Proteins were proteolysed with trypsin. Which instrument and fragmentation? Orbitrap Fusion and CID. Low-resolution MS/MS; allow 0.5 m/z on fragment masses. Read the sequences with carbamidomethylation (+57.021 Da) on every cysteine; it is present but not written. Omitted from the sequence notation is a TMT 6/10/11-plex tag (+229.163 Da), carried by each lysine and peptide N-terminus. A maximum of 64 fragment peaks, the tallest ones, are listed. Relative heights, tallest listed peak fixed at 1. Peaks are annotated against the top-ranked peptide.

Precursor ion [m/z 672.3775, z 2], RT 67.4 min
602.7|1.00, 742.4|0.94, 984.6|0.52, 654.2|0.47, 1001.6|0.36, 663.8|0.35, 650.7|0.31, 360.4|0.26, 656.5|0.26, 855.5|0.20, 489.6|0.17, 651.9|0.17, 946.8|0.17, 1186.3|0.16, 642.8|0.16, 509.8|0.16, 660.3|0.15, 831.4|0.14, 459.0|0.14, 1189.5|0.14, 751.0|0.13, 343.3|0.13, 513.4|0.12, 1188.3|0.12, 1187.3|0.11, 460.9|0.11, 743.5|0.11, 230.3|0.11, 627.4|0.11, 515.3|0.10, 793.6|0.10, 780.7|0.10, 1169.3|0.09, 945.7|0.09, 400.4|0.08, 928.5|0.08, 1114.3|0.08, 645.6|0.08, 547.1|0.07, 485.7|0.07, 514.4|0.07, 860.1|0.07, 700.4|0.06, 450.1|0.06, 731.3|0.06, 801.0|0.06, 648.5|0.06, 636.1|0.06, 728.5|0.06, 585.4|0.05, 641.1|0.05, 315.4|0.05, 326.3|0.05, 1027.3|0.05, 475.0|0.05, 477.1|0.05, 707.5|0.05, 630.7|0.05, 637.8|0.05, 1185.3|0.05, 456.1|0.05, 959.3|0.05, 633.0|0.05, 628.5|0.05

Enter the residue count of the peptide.
Residue count: 10.

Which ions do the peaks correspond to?
360.4 [y3] | 602.7 [y5] | 831.4 [y7] | 1001.6 [y9] | 343.3 [b1] | 400.4 [b2] | 513.4 [b3] | 627.4 [b4] | 742.4 [b5] | 855.5 [b6] | 984.6 [b7] | 585.4 [y5-NH3] | 700.4 [y6-NH3] | 315.4 [a1] | 663.8 [precursor-H2O²⁺] | 628.5 [b4+i] | 743.5 [b5+i]

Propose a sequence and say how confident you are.
LGINDIEGQR
How sure: 0.99
Competing matches: none

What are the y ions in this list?
y3, y5, y7 and y9.

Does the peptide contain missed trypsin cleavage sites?
There are none.

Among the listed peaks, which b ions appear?
b1, b2, b3, b4, b5, b6 and b7.